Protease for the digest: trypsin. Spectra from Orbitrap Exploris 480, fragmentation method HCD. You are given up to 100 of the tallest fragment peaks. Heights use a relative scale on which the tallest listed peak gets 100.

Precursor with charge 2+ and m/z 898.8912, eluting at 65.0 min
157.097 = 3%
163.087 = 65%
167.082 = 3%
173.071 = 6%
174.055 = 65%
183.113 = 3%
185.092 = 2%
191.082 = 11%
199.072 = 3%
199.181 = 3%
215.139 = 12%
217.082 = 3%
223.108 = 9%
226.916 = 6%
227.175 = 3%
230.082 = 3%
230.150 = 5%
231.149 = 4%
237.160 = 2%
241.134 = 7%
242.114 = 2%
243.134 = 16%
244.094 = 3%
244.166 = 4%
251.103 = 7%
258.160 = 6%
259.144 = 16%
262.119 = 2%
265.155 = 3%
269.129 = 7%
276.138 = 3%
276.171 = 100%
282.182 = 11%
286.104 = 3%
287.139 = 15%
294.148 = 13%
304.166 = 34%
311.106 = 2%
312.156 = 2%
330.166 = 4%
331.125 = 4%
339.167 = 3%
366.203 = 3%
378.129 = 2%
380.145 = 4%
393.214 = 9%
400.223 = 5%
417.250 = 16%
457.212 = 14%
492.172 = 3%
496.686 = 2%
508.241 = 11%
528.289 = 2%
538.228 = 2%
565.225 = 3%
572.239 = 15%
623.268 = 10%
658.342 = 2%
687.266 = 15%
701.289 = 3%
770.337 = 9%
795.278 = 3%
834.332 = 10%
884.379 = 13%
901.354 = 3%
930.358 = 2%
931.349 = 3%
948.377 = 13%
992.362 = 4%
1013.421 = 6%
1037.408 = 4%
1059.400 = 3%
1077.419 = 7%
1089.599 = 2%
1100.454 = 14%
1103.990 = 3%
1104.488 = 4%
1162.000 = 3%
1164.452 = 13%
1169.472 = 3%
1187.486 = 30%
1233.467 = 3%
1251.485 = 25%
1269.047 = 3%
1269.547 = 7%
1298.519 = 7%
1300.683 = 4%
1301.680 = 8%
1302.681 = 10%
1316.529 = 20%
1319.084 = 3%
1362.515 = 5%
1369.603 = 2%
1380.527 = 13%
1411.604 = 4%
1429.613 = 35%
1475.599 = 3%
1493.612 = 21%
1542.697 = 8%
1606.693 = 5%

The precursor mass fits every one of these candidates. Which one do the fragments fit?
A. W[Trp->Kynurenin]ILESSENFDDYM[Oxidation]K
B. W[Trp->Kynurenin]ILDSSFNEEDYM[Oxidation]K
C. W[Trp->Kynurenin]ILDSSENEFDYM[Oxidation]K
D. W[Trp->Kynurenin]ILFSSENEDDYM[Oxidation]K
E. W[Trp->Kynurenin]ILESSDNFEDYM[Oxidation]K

A: W[Trp->Kynurenin]ILESSENFDDYM[Oxidation]K. Matches (b and y ions) = 14 for A, 9 for B, 8 for C, 12 for D and 12 for E.

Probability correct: 90%
Marked peaks:
a(1)	163.087
internal-ES-H2O	199.072
internal-IL-CO	199.181
internal-LE-CO	215.139
internal-ES	217.082
internal-IL	227.175
y(2)-CH4SO	230.150
internal-LE	243.134
internal-EN	244.094
internal-NF	262.119
y(2)-H2O	276.138
a(2)	276.171
y(2)	294.148
b(2)	304.166
internal-YM[Oxidation]	311.106
internal-LES-H2O	312.156
internal-LES	330.166
internal-SEN	331.125
internal-FDD	378.129
y(3)-CH4SO	393.214
b(3)	417.250
y(3)	457.212
internal-NFDD	492.172
y(4)-CH4SO	508.241
y(4)	572.239
y(5)-CH4SO	623.268
y(5)	687.266
y(6)-CH4SO	770.337
y(6)	834.332
y(7)-CH4SO	884.379
y(7)-NH3	931.349
y(7)	948.377
y(8)-CH4SO	1013.421
y(8)-H2O	1059.400
y(8)	1077.419
y(9)-CH4SO	1100.454
y(9)	1164.452
y(10)-CH4SO	1187.486
y(10)-H2O	1233.467
y(10)	1251.485
y(11)-CH4SO	1316.529
y(11)-H2O	1362.515
y(11)	1380.527
y(12)-CH4SO	1429.613
y(12)-H2O	1475.599
y(12)	1493.612
y(13)-CH4SO	1542.697
y(13)	1606.693